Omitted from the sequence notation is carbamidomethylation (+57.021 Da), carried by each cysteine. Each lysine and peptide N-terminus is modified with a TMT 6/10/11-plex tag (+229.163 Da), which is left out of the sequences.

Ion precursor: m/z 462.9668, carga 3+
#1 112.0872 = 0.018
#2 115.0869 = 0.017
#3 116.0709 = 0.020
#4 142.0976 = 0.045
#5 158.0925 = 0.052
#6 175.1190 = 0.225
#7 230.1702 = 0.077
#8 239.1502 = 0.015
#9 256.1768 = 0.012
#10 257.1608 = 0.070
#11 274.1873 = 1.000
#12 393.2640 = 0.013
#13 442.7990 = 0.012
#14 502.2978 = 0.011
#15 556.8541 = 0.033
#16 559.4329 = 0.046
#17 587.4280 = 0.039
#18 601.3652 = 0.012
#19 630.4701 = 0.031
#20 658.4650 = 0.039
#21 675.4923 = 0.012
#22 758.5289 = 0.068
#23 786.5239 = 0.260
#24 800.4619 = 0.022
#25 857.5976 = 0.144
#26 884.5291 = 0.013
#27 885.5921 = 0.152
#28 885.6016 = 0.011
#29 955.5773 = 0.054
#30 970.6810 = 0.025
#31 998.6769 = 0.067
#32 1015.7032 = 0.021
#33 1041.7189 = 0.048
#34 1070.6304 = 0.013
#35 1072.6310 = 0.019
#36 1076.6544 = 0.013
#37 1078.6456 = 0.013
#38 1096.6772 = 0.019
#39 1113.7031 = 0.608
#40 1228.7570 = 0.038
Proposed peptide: KAQVIDVR [0.99]
Elemental formula: C56[13C]8H113N15[15N]2O16; Intensity explained: 88%; Cleavages seen: 7 of 7; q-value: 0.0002; Neutral mass: 1385.879 Da
Ion assignments: immonium R-NH3 at 112.09 | y1-NH3 at 158.09 | y1 at 175.12 | whole tag at 230.17 | y2-H2O at 256.18 | y2-NH3 at 257.16 | y2 at 274.19 | y4 at 502.30 | a1 at 559.43 | b1 at 587.43 | y5 at 601.37 | a2 at 630.47 | b2 at 658.47 | a3 at 758.53 | b3 at 786.52 | y7 at 800.46 | a4 at 857.60 | b4 at 885.59 | a5 at 970.68 | b5 at 998.68 | b6-NH3 at 1096.68 | b6 at 1113.70

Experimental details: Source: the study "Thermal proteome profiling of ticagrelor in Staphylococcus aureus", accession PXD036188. Species of origin: Staphylococcus aureus. Two-dimensional thermal proteome profiling (temperature and ticagrelor concentration) was used to find proteins whose stability or abundance changes when Staphylococcus aureus lysate or live cells are exposed to the antiplatelet drug ticagrelor. This was part of a study of drug combinations in Gram-positive bacteria, where ticagrelor synergised with cationic antibiotics. Digested with trypsin. Data acquired on Q Exactive.